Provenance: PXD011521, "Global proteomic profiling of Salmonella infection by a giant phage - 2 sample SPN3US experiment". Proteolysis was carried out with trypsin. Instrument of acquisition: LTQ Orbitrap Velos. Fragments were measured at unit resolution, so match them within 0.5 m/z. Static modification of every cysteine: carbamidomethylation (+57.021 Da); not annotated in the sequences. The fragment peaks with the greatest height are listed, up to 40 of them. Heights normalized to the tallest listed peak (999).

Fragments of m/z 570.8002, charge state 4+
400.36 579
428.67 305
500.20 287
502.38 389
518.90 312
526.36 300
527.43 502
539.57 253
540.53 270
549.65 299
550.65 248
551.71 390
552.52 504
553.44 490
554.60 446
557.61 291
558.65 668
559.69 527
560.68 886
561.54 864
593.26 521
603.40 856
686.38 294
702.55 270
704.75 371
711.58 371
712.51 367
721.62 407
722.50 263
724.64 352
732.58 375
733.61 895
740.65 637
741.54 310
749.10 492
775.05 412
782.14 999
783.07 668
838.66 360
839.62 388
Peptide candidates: unknown